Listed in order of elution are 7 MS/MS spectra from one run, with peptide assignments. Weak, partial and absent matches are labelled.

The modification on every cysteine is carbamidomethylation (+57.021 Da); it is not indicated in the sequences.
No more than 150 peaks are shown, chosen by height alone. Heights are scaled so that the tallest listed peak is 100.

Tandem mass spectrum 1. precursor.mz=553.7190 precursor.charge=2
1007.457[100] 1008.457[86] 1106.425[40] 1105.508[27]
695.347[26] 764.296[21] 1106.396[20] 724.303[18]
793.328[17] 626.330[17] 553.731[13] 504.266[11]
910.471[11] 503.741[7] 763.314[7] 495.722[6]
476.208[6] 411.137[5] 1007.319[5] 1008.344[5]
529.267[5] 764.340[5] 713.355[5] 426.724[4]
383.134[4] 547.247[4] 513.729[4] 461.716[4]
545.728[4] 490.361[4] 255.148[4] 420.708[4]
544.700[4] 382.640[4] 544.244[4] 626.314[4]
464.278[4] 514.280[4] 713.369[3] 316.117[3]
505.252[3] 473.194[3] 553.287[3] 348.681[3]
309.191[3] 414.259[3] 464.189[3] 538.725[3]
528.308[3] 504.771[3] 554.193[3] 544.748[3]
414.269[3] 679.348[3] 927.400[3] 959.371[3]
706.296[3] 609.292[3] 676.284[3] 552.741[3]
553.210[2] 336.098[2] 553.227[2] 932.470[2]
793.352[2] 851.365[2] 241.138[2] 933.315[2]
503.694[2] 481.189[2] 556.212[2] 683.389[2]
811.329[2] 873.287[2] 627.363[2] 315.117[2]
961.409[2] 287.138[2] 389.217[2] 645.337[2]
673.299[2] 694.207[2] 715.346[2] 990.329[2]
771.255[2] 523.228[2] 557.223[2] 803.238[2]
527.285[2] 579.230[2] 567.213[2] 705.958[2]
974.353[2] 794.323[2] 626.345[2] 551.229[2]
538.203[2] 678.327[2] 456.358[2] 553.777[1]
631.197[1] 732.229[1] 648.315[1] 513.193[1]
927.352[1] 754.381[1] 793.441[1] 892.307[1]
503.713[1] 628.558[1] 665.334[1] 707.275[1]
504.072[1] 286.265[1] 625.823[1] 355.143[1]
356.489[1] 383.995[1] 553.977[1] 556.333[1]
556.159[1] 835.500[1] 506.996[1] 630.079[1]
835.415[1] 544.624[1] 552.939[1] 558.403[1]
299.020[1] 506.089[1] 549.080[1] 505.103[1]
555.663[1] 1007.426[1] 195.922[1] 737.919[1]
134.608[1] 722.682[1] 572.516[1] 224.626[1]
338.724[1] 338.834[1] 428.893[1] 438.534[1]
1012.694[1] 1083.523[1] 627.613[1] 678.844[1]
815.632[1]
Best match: S(ph)KSPAS(ph)VDR - likely; alternatively SKS(ph)PAS(ph)VDR - unlikely
Assigned peaks (first sequence):
1106.43	precursor
724.30	y6
793.33	y7-H2O
626.33	y6-H3PO4
529.27	y5-H3PO4
713.36	y7-H3PO4
383.13	b3
706.30	y6-H2O
556.21	y4
811.33	y7
389.22	y3
523.23	a5
551.23	b5
538.20	y4-H2O
707.28	y6-NH3
355.14	a3

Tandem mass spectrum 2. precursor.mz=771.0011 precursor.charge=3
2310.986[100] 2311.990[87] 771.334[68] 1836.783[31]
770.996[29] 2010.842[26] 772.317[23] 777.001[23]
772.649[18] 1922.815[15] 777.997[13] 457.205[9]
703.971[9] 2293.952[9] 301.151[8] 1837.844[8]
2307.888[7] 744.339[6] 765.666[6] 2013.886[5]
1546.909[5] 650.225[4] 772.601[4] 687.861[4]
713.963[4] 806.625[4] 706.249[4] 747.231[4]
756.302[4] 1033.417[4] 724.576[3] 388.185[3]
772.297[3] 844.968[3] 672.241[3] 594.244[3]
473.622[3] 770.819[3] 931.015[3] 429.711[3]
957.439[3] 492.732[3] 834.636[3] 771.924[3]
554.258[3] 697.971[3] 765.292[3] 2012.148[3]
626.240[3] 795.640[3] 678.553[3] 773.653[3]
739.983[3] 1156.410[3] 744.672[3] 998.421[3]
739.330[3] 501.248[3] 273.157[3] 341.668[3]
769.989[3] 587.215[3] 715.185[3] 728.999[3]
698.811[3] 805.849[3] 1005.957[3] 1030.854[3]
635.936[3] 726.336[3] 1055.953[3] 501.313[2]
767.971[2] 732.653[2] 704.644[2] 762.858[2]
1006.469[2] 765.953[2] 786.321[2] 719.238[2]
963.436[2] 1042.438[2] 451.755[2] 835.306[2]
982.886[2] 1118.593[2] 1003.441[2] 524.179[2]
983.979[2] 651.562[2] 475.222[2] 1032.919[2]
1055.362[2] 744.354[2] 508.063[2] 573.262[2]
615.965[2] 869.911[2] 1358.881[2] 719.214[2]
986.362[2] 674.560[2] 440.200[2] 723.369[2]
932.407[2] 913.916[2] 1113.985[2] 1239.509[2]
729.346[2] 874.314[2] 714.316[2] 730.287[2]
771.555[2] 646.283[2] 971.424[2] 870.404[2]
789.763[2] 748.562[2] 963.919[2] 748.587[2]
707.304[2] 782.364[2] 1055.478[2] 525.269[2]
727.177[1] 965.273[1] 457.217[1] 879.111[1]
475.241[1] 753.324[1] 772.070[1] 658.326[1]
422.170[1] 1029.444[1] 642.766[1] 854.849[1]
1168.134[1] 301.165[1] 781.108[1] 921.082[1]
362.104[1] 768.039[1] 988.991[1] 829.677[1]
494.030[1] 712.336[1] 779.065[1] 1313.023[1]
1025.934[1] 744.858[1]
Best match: SNVSSPAT(ph)PTASSSSSTT(ph)PTRK - possible; alternatively SNVSSPATPTAS(ph)SSSSTT(ph)PTRK - unlikely; alternatively SNVSSPATPTASSS(ph)SSTT(ph)PTRK - unlikely; alternatively SNVSSPATPTASS(ph)SSSTT(ph)PTRK - unlikely
Assigned peaks (first sequence):
2310.99	precursor
2311.99	precursor 13C
771.33	precursor³⁺ 13C
1836.78	y17
771.00	precursor³⁺
2010.84	y19
457.21	b5-H2O
703.97	y20³⁺
301.15	b3
744.34	y14²⁺
388.19	b4
957.44	y8
554.26	b6-H2O
273.16	a3
341.67	y5²⁺
726.34	b8-H3PO4
501.31	y4
475.22	b5
869.91	y17-H3PO4²⁺

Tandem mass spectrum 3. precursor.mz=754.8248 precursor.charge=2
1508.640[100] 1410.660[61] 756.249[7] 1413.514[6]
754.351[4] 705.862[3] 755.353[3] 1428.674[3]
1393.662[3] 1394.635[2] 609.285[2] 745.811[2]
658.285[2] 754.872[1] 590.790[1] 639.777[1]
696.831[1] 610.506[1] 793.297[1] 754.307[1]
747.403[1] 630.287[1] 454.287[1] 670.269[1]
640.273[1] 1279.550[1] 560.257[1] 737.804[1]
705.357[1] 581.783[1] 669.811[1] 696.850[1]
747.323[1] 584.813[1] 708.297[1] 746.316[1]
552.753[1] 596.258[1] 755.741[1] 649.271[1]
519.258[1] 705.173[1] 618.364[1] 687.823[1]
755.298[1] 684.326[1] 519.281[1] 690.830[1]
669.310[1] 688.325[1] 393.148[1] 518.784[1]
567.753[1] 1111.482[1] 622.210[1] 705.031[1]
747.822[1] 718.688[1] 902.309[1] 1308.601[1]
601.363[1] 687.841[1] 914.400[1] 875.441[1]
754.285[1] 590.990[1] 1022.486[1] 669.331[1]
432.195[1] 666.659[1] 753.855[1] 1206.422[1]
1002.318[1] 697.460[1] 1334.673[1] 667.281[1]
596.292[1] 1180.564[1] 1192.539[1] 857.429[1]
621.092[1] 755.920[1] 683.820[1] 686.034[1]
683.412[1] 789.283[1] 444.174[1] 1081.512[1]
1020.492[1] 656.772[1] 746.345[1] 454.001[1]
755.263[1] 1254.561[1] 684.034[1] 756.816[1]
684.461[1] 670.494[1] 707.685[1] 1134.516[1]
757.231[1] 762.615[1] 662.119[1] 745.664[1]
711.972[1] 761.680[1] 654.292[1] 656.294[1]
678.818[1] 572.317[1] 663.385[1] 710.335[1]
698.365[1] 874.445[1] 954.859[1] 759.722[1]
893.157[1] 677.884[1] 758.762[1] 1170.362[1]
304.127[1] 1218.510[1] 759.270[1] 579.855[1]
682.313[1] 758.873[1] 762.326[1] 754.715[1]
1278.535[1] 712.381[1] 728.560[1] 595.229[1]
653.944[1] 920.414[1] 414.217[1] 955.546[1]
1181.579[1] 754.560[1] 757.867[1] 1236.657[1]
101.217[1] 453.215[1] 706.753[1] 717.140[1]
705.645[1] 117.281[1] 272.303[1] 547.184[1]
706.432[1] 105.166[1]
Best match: TESGYGS(ph)ESSLRR - unlikely; alternatively TES(ph)GYGSESSLRR - unlikely; alternatively TESGYGSESS(ph)LRR - unlikely; alternatively TESGYGSES(ph)SLRR - unlikely
Assigned peaks (first sequence):
1508.64	precursor
745.81	precursor-H2O²⁺
590.79	y11-H3PO4²⁺
639.78	y11²⁺
793.30	b8-H3PO4
747.40	y6
640.27	y11²⁺ 13C
746.32	precursor-H2O²⁺ 13C
596.26	y10²⁺
618.36	y5
567.75	y9²⁺
914.40	y7
1180.56	y11-H3PO4
1134.52	y9
1278.54	y11
595.23	b6

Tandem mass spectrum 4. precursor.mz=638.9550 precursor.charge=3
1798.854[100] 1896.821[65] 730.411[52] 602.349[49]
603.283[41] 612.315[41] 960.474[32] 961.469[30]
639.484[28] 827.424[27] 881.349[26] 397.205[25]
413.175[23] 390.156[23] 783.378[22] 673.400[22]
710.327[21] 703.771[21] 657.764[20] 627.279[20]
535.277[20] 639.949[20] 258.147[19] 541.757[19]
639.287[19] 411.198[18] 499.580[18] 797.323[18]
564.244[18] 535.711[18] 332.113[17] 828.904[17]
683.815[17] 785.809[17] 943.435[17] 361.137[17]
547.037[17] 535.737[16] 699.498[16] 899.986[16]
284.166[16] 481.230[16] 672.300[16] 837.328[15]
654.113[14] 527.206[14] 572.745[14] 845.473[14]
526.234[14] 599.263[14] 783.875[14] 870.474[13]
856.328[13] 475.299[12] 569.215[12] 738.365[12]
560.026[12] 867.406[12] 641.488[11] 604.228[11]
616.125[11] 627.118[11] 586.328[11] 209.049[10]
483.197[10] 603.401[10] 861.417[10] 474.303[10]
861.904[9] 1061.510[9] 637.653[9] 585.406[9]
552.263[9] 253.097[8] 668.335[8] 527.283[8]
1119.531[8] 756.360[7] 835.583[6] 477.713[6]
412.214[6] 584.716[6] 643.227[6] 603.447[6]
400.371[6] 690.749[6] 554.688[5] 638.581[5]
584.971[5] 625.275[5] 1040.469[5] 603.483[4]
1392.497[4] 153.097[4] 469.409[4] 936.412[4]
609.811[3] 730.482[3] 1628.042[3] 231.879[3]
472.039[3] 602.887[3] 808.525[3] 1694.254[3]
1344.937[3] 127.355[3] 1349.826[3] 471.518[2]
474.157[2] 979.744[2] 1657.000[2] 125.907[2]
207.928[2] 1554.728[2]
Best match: ERGSS(ph)LSGTDDGAQEVVK - possible; alternatively ERGS(ph)SLSGTDDGAQEVVK - possible; alternatively ERGSSLS(ph)GTDDGAQEVVK - unlikely
Assigned peaks (first sequence):
730.41	y7
602.35	y5
603.28	y12²⁺
612.32	b6-H3PO4
960.47	y9
827.42	y8-H2O
413.18	b4-NH3
390.16	b7-H2O²⁺
673.40	y6
258.15	internal LSG
797.32	b7
535.71	b10²⁺
785.81	b15²⁺
943.44	y9-NH3
361.14	internal SGTD
672.30	b14-H3PO4²⁺
837.33	b8-NH3
527.21	b10-NH3²⁺
572.75	b12-H3PO4²⁺
1061.51	y10
756.36	b8-H3PO4
584.72	b11-NH3²⁺

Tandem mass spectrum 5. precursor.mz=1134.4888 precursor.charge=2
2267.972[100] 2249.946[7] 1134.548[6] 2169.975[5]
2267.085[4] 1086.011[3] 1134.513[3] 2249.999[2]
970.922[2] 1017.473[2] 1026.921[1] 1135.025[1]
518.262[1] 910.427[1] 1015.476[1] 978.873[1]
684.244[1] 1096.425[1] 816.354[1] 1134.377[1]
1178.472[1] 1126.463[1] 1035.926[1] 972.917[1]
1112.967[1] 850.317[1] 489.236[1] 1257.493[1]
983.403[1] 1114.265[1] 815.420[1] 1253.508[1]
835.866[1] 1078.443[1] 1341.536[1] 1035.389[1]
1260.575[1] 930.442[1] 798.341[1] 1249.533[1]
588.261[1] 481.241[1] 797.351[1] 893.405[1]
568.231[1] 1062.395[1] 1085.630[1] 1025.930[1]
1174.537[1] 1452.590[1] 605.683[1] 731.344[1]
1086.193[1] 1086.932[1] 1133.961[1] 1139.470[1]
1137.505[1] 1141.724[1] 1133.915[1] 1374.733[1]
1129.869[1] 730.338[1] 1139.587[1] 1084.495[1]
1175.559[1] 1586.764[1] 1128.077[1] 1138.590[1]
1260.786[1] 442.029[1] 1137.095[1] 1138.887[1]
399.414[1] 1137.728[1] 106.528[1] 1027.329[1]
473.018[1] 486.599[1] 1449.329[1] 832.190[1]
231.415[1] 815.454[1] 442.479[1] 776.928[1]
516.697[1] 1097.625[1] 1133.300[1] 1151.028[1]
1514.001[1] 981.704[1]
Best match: SLSNSNPDISGTPTS(ph)PDDEVR - unlikely; alternatively SLSNSNPDISGT(ph)PTSPDDEVR - unlikely
Assigned peaks (first sequence):
2267.97	precursor
518.26	y4
910.43	b9-H2O
1015.48	b10
1178.47	y10-H2O
489.24	b5
1253.51	y11
798.34	b8-NH3
797.35	b8-H2O
1025.93	y19-NH3²⁺
730.34	y6

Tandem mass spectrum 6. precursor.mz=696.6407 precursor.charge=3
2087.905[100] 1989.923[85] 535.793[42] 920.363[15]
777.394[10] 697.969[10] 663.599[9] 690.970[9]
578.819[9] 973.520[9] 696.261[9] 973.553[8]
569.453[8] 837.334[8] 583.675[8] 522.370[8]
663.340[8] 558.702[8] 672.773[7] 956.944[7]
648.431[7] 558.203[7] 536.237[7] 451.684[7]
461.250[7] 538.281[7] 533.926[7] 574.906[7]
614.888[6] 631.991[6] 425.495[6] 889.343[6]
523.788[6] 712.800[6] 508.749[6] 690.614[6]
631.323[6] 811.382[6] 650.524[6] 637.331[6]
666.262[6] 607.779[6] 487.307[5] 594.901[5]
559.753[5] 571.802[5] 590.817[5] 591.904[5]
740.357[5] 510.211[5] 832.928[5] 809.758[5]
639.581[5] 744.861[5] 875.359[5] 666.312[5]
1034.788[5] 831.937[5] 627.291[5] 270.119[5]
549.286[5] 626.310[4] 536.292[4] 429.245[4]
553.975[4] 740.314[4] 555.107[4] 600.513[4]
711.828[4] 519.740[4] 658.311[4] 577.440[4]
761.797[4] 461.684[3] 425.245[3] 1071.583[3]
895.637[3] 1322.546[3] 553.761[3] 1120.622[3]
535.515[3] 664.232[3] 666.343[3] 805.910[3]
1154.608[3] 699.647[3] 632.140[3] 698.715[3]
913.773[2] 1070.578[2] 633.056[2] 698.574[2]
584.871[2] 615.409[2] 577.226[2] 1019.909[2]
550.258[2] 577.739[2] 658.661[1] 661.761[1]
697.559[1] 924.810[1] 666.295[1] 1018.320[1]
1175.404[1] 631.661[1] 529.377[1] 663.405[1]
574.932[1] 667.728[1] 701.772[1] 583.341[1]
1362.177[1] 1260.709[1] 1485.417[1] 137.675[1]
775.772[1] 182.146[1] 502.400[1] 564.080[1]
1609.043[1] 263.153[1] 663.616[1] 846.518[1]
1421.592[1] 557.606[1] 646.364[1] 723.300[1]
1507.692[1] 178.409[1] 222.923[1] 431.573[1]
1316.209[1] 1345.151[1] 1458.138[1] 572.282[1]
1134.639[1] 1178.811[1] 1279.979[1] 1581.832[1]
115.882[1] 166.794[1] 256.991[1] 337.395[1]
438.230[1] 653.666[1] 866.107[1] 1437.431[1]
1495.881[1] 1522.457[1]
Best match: SGRS(ph)PTGNT(ph)PPVIDSVSEK - likely; alternatively S(ph)GRSPTGNT(ph)PPVIDSVSEK - unlikely
Assigned peaks (first sequence):
2087.91	precursor
535.79	y10²⁺
920.36	b9-H3PO4
777.39	y7
690.97	precursor-NH3³⁺
973.52	y9
837.33	b8
558.70	b10²⁺ 13C
558.20	b10²⁺
712.80	b13²⁺
666.26	b6
549.29	y5
536.29	y10²⁺ 13C
711.83	y13²⁺
761.80	b14-NH3²⁺
1070.58	y10
1018.32	b9

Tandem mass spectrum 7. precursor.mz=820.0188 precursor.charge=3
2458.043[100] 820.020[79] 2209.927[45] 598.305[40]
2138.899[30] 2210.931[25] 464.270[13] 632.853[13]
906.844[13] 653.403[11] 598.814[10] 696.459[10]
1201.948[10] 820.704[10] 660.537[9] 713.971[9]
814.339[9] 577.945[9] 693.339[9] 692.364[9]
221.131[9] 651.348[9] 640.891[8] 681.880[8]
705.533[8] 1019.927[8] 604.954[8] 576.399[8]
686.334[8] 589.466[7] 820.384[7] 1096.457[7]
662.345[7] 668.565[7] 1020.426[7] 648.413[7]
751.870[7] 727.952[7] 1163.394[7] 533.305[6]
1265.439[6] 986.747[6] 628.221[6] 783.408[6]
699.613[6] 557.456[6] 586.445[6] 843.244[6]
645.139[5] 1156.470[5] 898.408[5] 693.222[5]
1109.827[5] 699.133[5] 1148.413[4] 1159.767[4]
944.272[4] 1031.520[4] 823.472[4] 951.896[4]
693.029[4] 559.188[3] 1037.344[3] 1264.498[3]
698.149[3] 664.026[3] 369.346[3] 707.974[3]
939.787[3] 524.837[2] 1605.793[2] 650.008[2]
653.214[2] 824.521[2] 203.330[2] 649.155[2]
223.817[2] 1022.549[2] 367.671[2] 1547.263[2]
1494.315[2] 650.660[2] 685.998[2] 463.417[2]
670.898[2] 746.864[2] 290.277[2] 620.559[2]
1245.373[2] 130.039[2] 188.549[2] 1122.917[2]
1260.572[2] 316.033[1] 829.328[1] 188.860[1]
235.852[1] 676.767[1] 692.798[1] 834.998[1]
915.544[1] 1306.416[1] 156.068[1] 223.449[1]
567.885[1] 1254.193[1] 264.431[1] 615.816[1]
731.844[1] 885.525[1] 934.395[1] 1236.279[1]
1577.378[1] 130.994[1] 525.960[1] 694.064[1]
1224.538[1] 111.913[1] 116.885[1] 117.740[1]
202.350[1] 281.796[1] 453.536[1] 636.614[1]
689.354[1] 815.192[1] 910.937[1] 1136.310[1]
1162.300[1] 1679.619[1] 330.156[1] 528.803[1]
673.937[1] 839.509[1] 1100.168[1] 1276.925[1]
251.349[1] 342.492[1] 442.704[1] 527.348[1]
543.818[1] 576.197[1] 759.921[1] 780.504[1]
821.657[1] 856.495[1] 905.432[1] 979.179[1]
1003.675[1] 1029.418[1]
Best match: TFATY(ph)GY(ph)ALDPSLDNHQVSAK - possible; alternatively T(ph)FATY(ph)GYALDPSLDNHQVSAK - unlikely; alternatively T(ph)FATYGY(ph)ALDPSLDNHQVSAK - unlikely; alternatively T(ph)FAT(ph)YGYALDPSLDNHQVSAK - unlikely
Assigned peaks (first sequence):
2458.04	precursor
820.02	precursor³⁺
2209.93	y19
598.31	y11²⁺
2138.90	y18
2210.93	y19 13C
814.34	precursor-NH3³⁺
221.13	a2
651.35	y6-H2O
1096.46	y19-H2O²⁺
783.41	y7
645.14	internal TY(ph)GY(ph)
1156.47	b20²⁺
1148.41	b9

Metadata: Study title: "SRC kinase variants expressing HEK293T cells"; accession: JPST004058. The sample was sourced from Homo sapiens. Conditions of this sample: strain: HEK293T; material: cell lysate; extract: TiO2 phosphopeptide enrichment. Protease used: trypsin.